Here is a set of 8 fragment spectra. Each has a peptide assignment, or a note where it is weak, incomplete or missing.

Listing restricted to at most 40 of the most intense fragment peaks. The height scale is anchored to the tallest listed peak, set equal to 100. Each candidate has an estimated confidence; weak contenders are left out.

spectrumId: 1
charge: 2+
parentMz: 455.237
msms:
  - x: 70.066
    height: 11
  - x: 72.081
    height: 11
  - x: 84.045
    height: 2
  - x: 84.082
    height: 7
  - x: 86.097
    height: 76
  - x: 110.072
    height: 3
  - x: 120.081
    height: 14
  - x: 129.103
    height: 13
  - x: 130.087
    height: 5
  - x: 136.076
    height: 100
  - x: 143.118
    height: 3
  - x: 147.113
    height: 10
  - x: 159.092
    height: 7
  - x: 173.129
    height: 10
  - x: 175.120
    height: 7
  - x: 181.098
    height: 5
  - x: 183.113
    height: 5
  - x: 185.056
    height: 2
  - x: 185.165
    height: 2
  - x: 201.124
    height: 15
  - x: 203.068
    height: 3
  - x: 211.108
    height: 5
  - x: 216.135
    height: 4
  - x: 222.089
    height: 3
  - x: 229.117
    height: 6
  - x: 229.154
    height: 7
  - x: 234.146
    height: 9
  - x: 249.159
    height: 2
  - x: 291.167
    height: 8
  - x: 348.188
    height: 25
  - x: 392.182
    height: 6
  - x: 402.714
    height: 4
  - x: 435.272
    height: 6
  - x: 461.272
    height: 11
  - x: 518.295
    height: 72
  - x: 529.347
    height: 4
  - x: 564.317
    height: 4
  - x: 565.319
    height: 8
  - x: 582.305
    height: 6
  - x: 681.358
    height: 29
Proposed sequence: (fo)-SLYGLGGSK
Confidence in the match: probable
Other contenders: S(fo)LYGLGGSK - outside chance
Same sequence; the site is what is uncertain.
Chemical formula: C40H64N10O14
Matched intensity: 76%
Labelled peaks for the first candidate:
K-NH3 immonium: 84.082
L/I immonium: 86.097
y1-H2O: 129.103
y1-NH3: 130.087
Y immonium: 136.076
y1: 147.113
a2: 201.124
b2-H2O: 211.108
y2-H2O: 216.135
b2: 229.117
y2: 234.146
y3: 291.167
y4: 348.188
b3: 392.182
y5: 461.272
y6: 518.295
y7: 681.358

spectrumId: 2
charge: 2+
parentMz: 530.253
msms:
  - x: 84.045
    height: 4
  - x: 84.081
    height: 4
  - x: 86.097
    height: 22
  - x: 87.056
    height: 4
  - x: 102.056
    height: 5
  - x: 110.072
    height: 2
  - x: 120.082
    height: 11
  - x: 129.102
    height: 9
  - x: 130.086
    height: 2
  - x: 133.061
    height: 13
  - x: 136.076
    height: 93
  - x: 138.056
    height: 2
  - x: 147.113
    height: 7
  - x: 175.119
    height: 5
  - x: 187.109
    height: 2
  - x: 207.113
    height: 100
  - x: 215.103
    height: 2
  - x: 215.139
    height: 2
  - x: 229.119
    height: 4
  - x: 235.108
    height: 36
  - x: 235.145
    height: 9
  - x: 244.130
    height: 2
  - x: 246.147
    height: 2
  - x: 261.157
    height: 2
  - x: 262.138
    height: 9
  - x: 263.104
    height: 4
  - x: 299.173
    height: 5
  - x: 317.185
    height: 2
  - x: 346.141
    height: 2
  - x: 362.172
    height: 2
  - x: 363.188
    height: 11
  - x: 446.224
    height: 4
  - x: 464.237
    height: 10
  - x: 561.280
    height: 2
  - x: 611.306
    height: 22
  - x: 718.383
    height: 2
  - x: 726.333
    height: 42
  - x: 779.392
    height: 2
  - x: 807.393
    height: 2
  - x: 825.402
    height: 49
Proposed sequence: AYVDFTTS(fo)K
Confidence in the match: probable
Chemical formula: C48H70N10O17
Matched intensity: 82%
Organism: Sordaria macrospora
Labelled peaks:
K-NH3 immonium: 84.081
F immonium: 120.082
y1-H2O: 129.102
y1-NH3: 130.086
Y immonium: 136.076
y1: 147.113
internal VD-CO: 187.109
a2: 207.113
internal VD: 215.103
b2: 235.108
y2-H2O: 244.130
y2: 262.138
internal DF: 263.104
internal VDF: 362.172
y3: 363.188
y4-H2O: 446.224
y4: 464.237
y5: 611.306
y6: 726.333
y7-H2O: 807.393
y7: 825.402

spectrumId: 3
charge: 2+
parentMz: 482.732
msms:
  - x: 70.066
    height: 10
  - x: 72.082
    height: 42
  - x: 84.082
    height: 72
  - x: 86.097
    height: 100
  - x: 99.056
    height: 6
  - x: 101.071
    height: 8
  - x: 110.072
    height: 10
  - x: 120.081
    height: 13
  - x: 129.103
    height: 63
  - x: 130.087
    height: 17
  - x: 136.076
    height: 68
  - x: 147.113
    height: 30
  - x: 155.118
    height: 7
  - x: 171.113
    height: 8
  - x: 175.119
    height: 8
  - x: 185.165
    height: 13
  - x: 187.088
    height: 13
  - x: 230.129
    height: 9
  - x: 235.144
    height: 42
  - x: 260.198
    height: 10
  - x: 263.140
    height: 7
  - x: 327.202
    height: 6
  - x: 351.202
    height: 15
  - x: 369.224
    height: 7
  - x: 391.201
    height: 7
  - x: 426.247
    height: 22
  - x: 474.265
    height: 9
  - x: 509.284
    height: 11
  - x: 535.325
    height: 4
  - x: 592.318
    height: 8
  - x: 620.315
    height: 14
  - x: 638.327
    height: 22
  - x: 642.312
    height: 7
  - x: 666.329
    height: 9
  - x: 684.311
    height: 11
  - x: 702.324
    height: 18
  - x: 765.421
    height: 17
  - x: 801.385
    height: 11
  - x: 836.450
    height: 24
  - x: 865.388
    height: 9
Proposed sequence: VYT(fo)M(ox)GPPR
Confidence in the match: favoured
Labelled peaks:
P immonium: 70.066
V immonium: 72.082
Y immonium: 136.076
y1: 175.119
a2: 235.144
b2: 263.140
y3: 369.224
y4: 426.247
y5-CH4SO: 509.284
y6-CH4SO: 638.327
y6-H2O: 684.311
y6: 702.324
y7-CH4SO: 801.385
y7: 865.388

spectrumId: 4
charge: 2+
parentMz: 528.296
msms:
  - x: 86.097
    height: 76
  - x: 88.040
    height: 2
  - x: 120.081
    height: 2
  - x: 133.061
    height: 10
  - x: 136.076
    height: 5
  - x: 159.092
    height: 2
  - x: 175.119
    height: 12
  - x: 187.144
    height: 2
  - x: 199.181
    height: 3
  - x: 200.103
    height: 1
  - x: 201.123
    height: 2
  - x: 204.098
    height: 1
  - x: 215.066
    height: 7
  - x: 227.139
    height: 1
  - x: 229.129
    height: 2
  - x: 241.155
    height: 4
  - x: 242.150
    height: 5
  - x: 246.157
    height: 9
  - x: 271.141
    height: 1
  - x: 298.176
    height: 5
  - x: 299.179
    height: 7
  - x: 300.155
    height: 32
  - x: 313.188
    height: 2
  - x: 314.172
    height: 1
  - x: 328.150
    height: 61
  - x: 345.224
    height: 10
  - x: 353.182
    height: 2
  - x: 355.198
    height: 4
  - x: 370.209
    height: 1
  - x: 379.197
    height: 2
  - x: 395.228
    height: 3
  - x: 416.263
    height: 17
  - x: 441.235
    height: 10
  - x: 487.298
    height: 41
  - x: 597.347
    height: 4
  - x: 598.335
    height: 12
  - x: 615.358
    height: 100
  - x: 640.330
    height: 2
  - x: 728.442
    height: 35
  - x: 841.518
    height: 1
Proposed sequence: (fo)-ADLIQAAVAR
Confidence in the match: probable
Chemical formula: C45H78N14O15
Matched intensity: 88%
Organism: Sordaria macrospora
Labelled peaks:
L/I immonium: 86.097
D immonium: 88.040
y1: 175.119
internal QA: 200.103
b2: 215.066
y2-NH3: 229.129
internal IQ: 242.150
y2: 246.157
internal QAA: 271.141
a3: 300.155
internal IQA: 313.188
b3: 328.150
y3: 345.224
internal QAAV: 370.209
y4: 416.263
b4: 441.235
y5: 487.298
y6-NH3: 598.335
y6: 615.358
b6: 640.330
y7: 728.442
y8: 841.518

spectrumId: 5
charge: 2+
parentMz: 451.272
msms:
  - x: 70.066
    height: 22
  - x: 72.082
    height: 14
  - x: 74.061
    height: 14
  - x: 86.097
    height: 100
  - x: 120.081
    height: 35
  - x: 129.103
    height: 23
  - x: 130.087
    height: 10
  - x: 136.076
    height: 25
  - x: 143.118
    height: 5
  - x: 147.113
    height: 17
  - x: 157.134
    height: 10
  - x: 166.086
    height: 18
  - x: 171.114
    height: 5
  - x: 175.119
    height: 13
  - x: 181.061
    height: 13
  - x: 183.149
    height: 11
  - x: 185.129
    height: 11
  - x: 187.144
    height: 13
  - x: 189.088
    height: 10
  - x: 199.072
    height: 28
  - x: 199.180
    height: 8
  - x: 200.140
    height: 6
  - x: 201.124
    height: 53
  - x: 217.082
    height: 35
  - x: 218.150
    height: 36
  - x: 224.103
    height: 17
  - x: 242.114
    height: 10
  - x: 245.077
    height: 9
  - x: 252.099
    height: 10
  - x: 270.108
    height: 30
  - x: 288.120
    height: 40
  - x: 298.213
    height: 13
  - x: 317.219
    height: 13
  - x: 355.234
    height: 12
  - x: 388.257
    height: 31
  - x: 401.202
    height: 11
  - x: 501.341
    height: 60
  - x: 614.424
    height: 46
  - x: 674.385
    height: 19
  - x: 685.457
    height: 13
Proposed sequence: (fo)-STAILAVAK
Confidence in the match: favoured
Other contenders: S(fo)TAILAVAK - outside chance
Same sequence; the site is what is uncertain.
Organism: Sordaria macrospora
Labelled peaks for the first candidate:
V immonium: 72.082
T immonium: 74.061
L/I immonium: 86.097
y1-H2O: 129.103
y1-NH3: 130.087
internal AV-CO: 143.118
y1: 147.113
internal AI-CO: 157.134
internal AV: 171.114
internal AI: 185.129
a2: 189.088
b2-H2O: 199.072
y2-H2O: 200.140
y2-NH3: 201.124
b2: 217.082
y2: 218.150
b3-H2O: 270.108
b3: 288.120
internal AIL: 298.213
y3: 317.219
internal LAVA: 355.234
y4: 388.257
b4: 401.202
y5: 501.341
y6: 614.424
y7: 685.457

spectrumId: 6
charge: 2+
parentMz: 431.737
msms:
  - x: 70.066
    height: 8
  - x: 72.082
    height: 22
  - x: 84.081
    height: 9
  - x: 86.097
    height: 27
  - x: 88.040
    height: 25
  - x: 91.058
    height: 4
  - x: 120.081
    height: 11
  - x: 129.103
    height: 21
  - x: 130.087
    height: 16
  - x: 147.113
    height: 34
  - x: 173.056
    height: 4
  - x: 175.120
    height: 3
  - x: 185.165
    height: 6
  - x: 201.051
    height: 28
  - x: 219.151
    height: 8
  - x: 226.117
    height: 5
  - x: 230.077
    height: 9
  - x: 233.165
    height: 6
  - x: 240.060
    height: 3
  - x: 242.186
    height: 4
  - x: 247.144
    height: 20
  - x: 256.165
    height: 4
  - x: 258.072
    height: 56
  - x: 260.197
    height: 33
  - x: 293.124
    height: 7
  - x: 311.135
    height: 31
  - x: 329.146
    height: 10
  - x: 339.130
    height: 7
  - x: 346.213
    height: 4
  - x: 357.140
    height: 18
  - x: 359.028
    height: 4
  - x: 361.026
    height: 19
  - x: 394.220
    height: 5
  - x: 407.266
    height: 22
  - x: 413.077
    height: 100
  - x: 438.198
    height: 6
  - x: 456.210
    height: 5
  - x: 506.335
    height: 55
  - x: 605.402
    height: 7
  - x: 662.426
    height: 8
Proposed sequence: (fo)-GDGVVFLK
Confidence in the match: probable
Chemical formula: C40H63N9O12
Matched intensity: 71%
Organism: Sordaria macrospora
Labelled peaks:
V immonium: 72.082
K-NH3 immonium: 84.081
L/I immonium: 86.097
D immonium: 88.040
F immonium: 120.081
y1-H2O: 129.103
y1-NH3: 130.087
y1: 147.113
a2: 173.056
b2: 201.051
internal VF-CO: 219.151
a3: 230.077
b3-H2O: 240.060
y2-H2O: 242.186
internal VF: 247.144
internal GVV: 256.165
b3: 258.072
y2: 260.197
a4: 329.146
b4-H2O: 339.130
internal VVF: 346.213
b4: 357.140
y3: 407.266
b5-H2O: 438.198
b5: 456.210
y4: 506.335
y5: 605.402
y6: 662.426

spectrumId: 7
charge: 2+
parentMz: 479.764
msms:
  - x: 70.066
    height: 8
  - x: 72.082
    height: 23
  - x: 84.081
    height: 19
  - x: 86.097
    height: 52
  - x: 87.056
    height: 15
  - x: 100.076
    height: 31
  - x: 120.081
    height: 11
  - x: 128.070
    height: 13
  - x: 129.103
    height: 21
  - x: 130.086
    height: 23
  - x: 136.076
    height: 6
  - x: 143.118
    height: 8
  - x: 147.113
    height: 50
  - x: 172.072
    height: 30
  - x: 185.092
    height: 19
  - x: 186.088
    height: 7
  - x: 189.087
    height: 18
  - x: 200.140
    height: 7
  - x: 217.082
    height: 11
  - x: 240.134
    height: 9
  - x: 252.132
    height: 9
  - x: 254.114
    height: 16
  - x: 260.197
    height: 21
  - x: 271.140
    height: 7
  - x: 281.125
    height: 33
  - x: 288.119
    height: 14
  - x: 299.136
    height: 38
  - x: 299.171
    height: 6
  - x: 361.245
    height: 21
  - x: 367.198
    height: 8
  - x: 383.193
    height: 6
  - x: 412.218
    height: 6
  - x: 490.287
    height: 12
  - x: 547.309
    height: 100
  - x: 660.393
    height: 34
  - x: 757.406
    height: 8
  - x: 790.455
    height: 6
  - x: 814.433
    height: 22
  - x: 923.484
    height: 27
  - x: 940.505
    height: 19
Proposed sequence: (fo)-VGNLGETIK
Confidence in the match: probable
Chemical formula: C41H71N11O15
Matched intensity: 77%
Organism: Sordaria macrospora
Labelled peaks:
V immonium: 72.082
K-NH3 immonium: 84.081
L/I immonium: 86.097
N immonium: 87.056
a1: 100.076
b1: 128.070
y1-H2O: 129.103
y1-NH3: 130.086
y1: 147.113
internal GN: 172.072
b2: 185.092
y2: 260.197
a3: 271.140
b3-H2O: 281.125
internal GET: 288.119
b3: 299.136
y3: 361.245
b4: 412.218
y4: 490.287
y5: 547.309
y6: 660.393
y7-NH3: 757.406
y8-NH3: 814.433

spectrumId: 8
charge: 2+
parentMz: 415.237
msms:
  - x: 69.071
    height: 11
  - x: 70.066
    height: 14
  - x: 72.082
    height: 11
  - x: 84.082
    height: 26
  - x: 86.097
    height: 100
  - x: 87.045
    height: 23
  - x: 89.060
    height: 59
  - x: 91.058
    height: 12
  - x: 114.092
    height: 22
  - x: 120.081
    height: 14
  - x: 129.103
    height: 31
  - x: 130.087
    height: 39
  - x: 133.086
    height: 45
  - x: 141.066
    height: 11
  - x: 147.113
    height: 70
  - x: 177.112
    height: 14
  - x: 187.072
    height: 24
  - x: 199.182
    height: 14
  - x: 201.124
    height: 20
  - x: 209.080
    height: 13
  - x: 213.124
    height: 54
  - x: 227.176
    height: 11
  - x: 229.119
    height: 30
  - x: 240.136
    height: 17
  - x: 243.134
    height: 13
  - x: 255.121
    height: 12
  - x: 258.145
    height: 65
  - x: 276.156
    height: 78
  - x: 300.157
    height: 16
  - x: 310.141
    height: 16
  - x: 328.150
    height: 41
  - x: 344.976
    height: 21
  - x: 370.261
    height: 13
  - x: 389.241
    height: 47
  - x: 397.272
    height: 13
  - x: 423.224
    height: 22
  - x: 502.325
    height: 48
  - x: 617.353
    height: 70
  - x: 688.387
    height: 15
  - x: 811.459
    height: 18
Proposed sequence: (fo)-LADLIEK
Confidence in the match: probable
Chemical formula: C37H64N8O13
Matched intensity: 73%
Organism: Sordaria macrospora
Labelled peaks:
K-NH3 immonium: 84.082
L/I immonium: 86.097
a1: 114.092
y1-H2O: 129.103
y1-NH3: 130.087
y1: 147.113
internal AD: 187.072
internal LI-CO: 199.182
internal DL-CO: 201.124
b2: 213.124
internal LI: 227.176
internal DL: 229.119
internal IE: 243.134
y2-H2O: 258.145
y2: 276.156
a3: 300.157
b3-H2O: 310.141
b3: 328.150
y3: 389.241
b4-H2O: 423.224
y4: 502.325
y5: 617.353
y6: 688.387

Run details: The sample was prepared from Sordaria macrospora. Proteins were subjected to digestion with trypsin. The spectra were recorded on Q Exactive HF. Multiply charged fragments may be listed at their singly charged m/z, since the data were charge-deconvoluted.